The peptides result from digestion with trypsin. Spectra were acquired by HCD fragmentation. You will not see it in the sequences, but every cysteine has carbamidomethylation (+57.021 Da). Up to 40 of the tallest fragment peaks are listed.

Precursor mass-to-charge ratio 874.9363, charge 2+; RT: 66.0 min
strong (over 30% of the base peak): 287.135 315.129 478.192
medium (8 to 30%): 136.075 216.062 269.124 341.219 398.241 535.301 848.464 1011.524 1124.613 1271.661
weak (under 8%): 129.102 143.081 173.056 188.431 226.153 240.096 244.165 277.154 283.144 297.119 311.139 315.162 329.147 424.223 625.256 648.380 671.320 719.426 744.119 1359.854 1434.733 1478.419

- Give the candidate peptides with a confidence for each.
  [+43.0058]-DGVYFLYEALHGPPK
Posterior probability: 0.99
Next best: none in contention

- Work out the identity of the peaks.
  y1-H2O	129.102
immonium Y	136.075
b2	216.062
y2-H2O	226.153
y2	244.165
int LY	277.154
int YF-CO	283.144
a3	287.135
b3-H2O	297.119
int YF	311.139
b3	315.129
y3	341.219
y4	398.241
int YFL	424.223
b4	478.192
y5	535.301
b5	625.256
y6	648.380
y7	719.426
y8	848.464
y9	1011.524
y10	1124.613
y11	1271.661
y12	1434.733